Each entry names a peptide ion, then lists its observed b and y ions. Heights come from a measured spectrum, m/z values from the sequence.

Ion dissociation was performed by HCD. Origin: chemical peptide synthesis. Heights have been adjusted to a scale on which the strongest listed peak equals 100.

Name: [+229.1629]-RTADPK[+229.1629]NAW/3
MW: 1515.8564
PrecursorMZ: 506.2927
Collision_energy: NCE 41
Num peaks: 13
193.64 4 b1 2+
205.10 11 y1
244.16 5 b2 2+
276.13 3 y2
279.68 5 b3 2+
337.20 100 b4 2+
558.36 6 b3
564.35 4 b6 2+
621.37 5 b7 2+
673.38 43 b4
747.44 4 y4
770.44 3 b5
844.49 17 y5

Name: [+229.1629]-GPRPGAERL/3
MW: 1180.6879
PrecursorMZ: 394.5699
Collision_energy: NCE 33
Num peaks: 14
132.10 10 y1
270.68 100 b3 2+
287.19 81 b1
288.20 19 y2
321.68 38 y6 2+
347.71 5 b5 2+
383.23 19 b6 2+
384.24 5 b2
417.25 10 y3
447.75 52 b7 2+
448.26 33 y8 2+
488.28 14 y4
545.30 48 y5
642.36 86 y6

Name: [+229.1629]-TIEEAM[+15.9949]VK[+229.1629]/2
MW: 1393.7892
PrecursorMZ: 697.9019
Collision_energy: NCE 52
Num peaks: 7
331.22 100 b1
376.28 40 y1
444.30 31 b2
475.34 17 y2
573.34 45 b3
702.39 33 b4
773.42 14 b5

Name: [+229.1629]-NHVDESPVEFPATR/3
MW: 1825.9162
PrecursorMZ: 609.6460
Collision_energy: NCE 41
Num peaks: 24
175.12 21 y1
222.63 5 y4 2+
241.14 29 b2 2+
276.17 4 y2
290.67 9 b3 2+
344.21 49 b1
347.20 6 y3
348.19 73 b4 2+
412.71 14 b5 2+
444.26 41 y4
456.22 12 b6 2+
481.27 100 b2
504.75 4 b7 2+
580.34 16 b3
591.32 38 y5
695.37 24 b4
720.37 31 y6
819.44 15 y7
824.41 8 b5
911.44 5 b6
916.49 18 y8
1003.52 4 y9
1132.56 2 y10
1247.59 2 y11

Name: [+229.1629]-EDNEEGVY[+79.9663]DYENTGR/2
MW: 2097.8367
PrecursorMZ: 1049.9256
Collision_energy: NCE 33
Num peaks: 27
175.12 19 y1
232.14 16 y2
333.19 16 y3
359.21 34 b1
447.23 40 y4
474.24 90 b2
576.27 11 y5
588.28 20 b3
717.33 32 b4
739.34 100 y6
846.37 41 b5
854.36 7 y7
903.39 15 b6
1002.46 20 b7
1097.39 8 y8
1196.46 3 y9
1245.49 6 b8
1253.48 24 y10
1360.51 26 b9
1382.53 4 y11
1511.57 2 y12
1523.58 4 b10
1625.61 12 y13
1652.62 7 b11
1740.64 4 y14
1766.66 2 b12
1924.73 2 b14

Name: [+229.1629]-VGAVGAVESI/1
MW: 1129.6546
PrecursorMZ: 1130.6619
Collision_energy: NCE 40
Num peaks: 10
132.10 2 y1
219.13 2 y2
329.24 40 b1
386.26 77 b2
457.30 100 b3
556.37 28 b4
613.39 55 b5
684.42 26 b6
783.49 4 b7
912.54 2 b8

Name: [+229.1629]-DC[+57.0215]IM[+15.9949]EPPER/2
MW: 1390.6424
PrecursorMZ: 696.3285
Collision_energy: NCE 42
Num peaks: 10
175.12 43 y1
304.16 2 y2
345.20 24 b1
401.21 5 y3
498.27 100 y4
505.23 28 b2
618.31 24 b3
627.31 3 y5
765.35 3 b4
894.39 3 b5

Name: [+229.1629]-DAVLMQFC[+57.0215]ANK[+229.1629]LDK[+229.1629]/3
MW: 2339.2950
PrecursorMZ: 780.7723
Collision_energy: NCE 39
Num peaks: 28
345.20 58 b1
376.28 100 y1
416.23 57 b2
481.33 6 y4 2+
491.30 19 y2
515.30 76 b3
538.35 8 y5 2+
573.87 8 y6 2+
604.39 20 y3
628.39 61 b4
653.88 11 y7 2+
727.42 11 y8 2+
759.43 25 b5
791.44 8 y9 2+
856.97 12 y10 2+
868.97 9 b11 2+
887.49 19 b6
913.51 9 y11 2+
925.51 3 b12 2+
961.64 3 y4
963.04 2 y12 2+
983.02 11 b13 2+
998.56 5 y13 2+
1034.55 6 b7
1075.69 4 y5
1146.72 4 y6
1306.76 4 y7
1453.82 2 y8

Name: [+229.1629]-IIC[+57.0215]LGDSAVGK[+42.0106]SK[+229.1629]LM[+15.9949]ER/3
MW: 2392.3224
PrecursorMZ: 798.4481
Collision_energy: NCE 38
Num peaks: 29
175.12 53 y1
304.16 14 y2
343.25 100 b1
451.20 2 y3
456.34 50 b2
504.79 2 y6 2+
564.28 2 y4
589.84 1 y7 2+
616.37 43 b3
618.35 7 y8 2+
667.89 3 y9 2+
729.45 21 b4
746.92 18 y11 2+
786.47 12 b5
832.95 4 y13 2+
889.49 2 y14 2+
901.50 49 b6
915.53 7 b13 2+
969.50 4 y15 2+
972.07 5 b14 2+
988.53 12 b7
1008.57 3 y6
1026.04 5 y16 2+
1059.57 16 b8
1110.11 4 b16 2+
1158.64 8 b9
1215.66 3 b10
1235.70 4 y8
1385.77 2 b11

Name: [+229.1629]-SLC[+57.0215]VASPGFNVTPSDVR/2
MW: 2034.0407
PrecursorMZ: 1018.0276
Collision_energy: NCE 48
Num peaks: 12
175.12 47 y1
274.19 100 y2
317.20 52 b1
389.21 1 y3
430.29 25 b2
573.30 5 y5
590.32 35 b3
674.35 1 y6
689.39 12 b4
760.42 9 b5
847.45 5 b6
1001.53 2 b8

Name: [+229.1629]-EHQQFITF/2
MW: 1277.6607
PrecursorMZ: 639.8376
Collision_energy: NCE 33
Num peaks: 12
166.09 5 y1
267.13 12 y2
359.21 3 b1
376.70 100 b4 2+
450.23 65 b5 2+
496.27 13 b2
506.77 6 b6 2+
557.30 2 b7 2+
624.33 14 b3
752.39 12 b4
899.46 10 b5
1012.54 5 b6

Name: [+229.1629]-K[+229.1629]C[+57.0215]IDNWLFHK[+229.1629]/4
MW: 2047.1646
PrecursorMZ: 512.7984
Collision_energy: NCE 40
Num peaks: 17
257.17 29 y2 2+
294.22 2 b1 2+
330.71 4 y3 2+
374.23 7 b2 2+
376.28 54 y1
430.78 6 b3 2+
488.29 69 b4 2+
513.33 47 y2
537.31 3 y6 2+
545.31 100 b5 2+
587.43 2 b1
638.35 26 b6 2+
660.40 27 y3
694.89 6 b7 2+
773.49 4 y4
975.57 3 b4
1089.61 9 b5

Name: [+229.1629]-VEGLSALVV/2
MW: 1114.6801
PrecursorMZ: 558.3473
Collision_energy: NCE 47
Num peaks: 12
118.09 5 y1
217.15 12 y2
329.24 31 b1
330.24 3 y3
458.28 25 b2
515.30 63 b3
601.39 6 y6
628.39 55 b4
715.42 100 b5
786.46 43 b6
787.46 12 y8
899.54 4 b7

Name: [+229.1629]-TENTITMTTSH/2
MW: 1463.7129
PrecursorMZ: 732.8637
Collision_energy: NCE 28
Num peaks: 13
156.08 100 y1
243.11 46 y2
344.16 13 y3
574.30 6 b3
576.24 9 y5
675.35 14 b4
677.29 13 y6
788.44 38 b5
889.48 40 b6
1020.52 37 b7
1121.57 38 b8
1222.62 33 b9
1309.65 52 b10